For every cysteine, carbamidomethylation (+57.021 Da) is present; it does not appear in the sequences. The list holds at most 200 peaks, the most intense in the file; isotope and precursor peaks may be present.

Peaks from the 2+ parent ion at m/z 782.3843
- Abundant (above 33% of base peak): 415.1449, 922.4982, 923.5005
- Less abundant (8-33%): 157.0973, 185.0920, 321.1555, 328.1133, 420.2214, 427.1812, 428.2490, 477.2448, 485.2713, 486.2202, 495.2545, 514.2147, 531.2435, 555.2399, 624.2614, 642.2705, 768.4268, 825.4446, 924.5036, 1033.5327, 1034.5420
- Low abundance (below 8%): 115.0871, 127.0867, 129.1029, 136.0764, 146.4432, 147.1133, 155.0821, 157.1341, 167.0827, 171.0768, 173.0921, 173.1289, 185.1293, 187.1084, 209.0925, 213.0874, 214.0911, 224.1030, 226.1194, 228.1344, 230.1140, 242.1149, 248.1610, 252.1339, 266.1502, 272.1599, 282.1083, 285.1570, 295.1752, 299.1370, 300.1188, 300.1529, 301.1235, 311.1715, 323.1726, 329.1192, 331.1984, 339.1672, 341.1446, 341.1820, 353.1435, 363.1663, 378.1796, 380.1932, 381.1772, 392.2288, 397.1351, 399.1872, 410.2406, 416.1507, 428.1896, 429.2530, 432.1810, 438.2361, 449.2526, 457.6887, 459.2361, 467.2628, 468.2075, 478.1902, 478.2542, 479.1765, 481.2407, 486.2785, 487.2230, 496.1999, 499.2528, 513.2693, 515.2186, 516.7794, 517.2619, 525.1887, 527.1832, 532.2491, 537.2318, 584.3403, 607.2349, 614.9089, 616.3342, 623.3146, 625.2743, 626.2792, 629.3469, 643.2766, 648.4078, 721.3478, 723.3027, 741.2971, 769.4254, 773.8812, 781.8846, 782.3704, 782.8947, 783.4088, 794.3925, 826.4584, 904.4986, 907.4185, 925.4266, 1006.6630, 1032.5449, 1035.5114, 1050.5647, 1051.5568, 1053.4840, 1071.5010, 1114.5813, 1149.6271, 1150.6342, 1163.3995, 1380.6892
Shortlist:
1) SPDDVQPGPSVGPPSK - 0.99
Modifications: none; Elemental formula: C67H106N18O25; Error: -2.3 ppm; Share of listed intensity explained: 76%; Backbone bonds with an ion: 12 of 15; Protein: Nitric oxide synthase-interacting protein (NOSIP, Q9Y314); Position in protein: 138-153; Species: Homo sapiens; Neutral mass: 1562.754 Da; Order not shown by the fragments: S1-P2, P9-S10, P14-S15
Labelled peaks:
127.0867  int PG-CO
129.1029  y1-H2O
147.1133  y1
155.0821  int PG
157.0973  a2
167.0827  b2-H2O
185.0920  b2
187.1084  int SV
213.0874  int PD
214.0911  int PD M+1
224.1030  int GPS-H2O
226.1194  int QP
228.1344  int VQ
242.1149  int GPS
252.1339  int PGP
282.1083  b3-H2O
300.1188  b3
301.1235  b3 M+1
328.1133  int PDD
329.1192  int PDD M+1
331.1984  y3
339.1672  int PGPS
341.1820  int GPSV
380.1932  int QPGP
397.1351  b4-H2O
410.2406  y4-H2O
415.1449  b4
416.1507  b4 M+1
427.1812  int PDDV
428.2490  y4
429.2530  y4 M+1
438.2361  int PGPSV
467.2628  y5-H2O
485.2713  y5
486.2202  a5
486.2785  y5 M+1
487.2230  a5 M+1
495.2545  int PGPSVG
496.1999  b5-H2O
514.2147  b5
515.2186  b5 M+1
516.7794  y11-H2O²⁺
555.2399  int PDDVQ
584.3403  y6
624.2614  b6-H2O
642.2705  b6
643.2766  b6 M+1
768.4268  y8
769.4254  y8 M+1
773.8812  prec-NH3²⁺
825.4446  y9
904.4986  y10-H2O
922.4982  y10
923.5005  y10 M+1
924.5036  y10 M+2
1032.5449  y11-H2O
1033.5327  y11-NH3
1034.5420  y11-NH3 M+1
1050.5647  y11
1149.6271  y12
1150.6342  y12 M+1

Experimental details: This one is from Homo sapiens. The experiment used HCD for fragmentation.